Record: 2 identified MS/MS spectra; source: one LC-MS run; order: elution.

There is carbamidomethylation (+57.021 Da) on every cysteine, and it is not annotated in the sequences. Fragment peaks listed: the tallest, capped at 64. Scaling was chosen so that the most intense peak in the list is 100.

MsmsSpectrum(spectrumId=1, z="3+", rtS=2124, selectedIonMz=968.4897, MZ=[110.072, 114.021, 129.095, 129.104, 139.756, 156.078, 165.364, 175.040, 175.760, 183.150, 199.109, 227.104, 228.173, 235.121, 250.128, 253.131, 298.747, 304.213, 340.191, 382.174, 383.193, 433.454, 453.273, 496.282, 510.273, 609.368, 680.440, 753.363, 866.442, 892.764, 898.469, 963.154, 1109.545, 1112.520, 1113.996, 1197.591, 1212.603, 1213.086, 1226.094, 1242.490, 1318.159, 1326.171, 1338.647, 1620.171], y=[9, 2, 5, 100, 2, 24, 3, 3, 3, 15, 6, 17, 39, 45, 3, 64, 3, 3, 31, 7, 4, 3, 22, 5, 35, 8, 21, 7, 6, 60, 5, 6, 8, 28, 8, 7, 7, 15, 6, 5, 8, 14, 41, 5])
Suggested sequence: VKPELLPEKEETSQADQDIQDKEPH (probable)
Elemental formula: C124H199N33O47
Measured neutral mass: 2902.447 Da
Fragment assignments: [(110.072, "H immonium"), (156.078, "y1"), (199.109, "internal-PE-CO"), (227.104, "internal-PE"), (228.173, "b2"), (235.121, "y2-H2O"), (253.131, "y2"), (340.191, "internal-PEL"), (382.174, "y3"), (453.273, "internal-PELL"), (510.273, "y4"), (680.440, "b6"), (753.363, "y6"), (866.442, "y7"), (892.764, "y23^3+"), (1109.545, "y9"), (1112.520, "y19^2+"), (1197.591, "b21^2+"), (1326.171, "b23^2+"), (1338.647, "y23^2+")]

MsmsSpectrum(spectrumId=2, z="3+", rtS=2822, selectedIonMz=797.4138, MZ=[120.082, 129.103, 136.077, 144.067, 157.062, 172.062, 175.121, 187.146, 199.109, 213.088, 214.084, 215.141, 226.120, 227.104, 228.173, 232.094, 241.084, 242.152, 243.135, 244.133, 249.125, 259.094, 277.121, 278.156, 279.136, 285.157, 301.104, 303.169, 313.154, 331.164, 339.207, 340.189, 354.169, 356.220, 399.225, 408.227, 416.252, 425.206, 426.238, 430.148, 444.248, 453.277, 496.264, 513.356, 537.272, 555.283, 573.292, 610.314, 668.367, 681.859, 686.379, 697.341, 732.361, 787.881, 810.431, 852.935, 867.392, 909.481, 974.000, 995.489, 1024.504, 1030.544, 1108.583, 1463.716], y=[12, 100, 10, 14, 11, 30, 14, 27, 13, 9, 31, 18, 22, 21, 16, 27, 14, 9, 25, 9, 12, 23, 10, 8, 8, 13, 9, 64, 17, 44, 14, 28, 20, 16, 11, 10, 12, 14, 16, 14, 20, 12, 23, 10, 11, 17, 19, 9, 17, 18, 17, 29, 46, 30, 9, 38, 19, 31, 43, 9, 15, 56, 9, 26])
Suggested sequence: SSGVLEILQPEEIKLQEAMFE (probable)
Elemental formula: C106H172N24O36S
Measured neutral mass: 2389.220 Da
Fragment assignments: [(120.082, "F immonium"), (157.062, "b2-H2O"), (199.109, "internal-PE-CO"), (214.084, "b3-H2O"), (215.141, "internal-LE-CO"), (226.120, "internal-QP"), (227.104, "internal-PE"), (232.094, "b3"), (241.084, "internal-EE-H2O"), (242.152, "internal-LQ"), (243.135, "internal-LE"), (244.133, "internal-SGV"), (259.094, "internal-EE"), (277.121, "y2-H2O"), (303.169, "a4"), (313.154, "b4-H2O"), (331.164, "b4"), (339.207, "internal-LQP"), (356.220, "internal-LEI"), (399.225, "internal-GVLE"), (416.252, "a5"), (426.238, "b5-H2O"), (444.248, "b5"), (555.283, "b6-H2O"), (573.292, "b6"), (610.314, "y10-H2O^2+"), (668.367, "b7-H2O"), (686.379, "b7"), (732.361, "y12^2+"), (787.881, "y13-NH3^2+"), (852.935, "y14^2+"), (867.392, "y7"), (909.481, "y15^2+"), (974.000, "y16^2+"), (995.489, "y8"), (1030.544, "y17^2+"), (1108.583, "y9"), (1463.716, "y12")]

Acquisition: In terms of species, the sample is from Homo sapiens. Which fragmentation method? HCD.